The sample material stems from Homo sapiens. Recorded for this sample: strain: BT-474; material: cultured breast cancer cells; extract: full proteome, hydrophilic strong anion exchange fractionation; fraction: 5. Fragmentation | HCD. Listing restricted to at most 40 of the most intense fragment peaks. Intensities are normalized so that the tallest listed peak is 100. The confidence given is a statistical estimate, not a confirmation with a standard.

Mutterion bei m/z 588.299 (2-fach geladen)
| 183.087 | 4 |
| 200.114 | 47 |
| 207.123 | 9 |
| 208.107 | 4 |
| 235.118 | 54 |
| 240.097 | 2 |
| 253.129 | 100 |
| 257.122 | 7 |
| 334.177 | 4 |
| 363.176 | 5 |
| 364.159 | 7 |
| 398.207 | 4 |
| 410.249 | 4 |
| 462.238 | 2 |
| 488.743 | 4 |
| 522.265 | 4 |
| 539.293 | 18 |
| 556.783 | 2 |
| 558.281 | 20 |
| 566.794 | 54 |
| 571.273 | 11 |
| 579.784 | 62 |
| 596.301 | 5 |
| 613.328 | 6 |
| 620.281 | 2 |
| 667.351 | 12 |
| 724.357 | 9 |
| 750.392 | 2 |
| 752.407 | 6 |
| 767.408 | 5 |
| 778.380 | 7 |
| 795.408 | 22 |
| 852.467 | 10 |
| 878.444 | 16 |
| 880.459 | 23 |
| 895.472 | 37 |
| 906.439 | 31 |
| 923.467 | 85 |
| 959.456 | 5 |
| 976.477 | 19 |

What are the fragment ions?
y2 +PH = 253.13, y8 = 976.48, y8++ = 488.74, b1 +[+43.0058]-R = 200.11, b3 +PL = 410.25, b4 +E = 539.29, b5 +Q = 667.35, b5++ = 334.18, b6 +Q = 795.41, b6++ = 398.21, b7 +Q = 923.47, b7++ = 462.24, y2-H2O = 235.12, y3-H2O = 363.18, y3-NH3 = 364.16, y5-NH3 = 620.28, y8-NH3 = 959.46, b4-NH3 = 522.27, b6-NH3 = 778.38, b7-NH3 = 906.44, a6 = 767.41, a7 = 895.47, precursor-NH3++ = 579.78, internal QQ = 257.12, internal PLEQQ = 596.30, internal PLEQQQ = 724.36

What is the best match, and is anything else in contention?
1. [+43.0058]-RPLEQQQPH (0.99)

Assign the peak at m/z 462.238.
At m/z 462.238: b7++, corresponding to the first 7 residues (RPLEQQQ), charge 2+.

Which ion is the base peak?
The peak at m/z 253.129 belongs to y2, i.e. the last 2 residues (PH), charge 1+.

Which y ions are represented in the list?
y2 and y8.

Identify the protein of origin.
LIM and SH3 domain protein 1 (LASP1, Q14847), residues 154 to 162.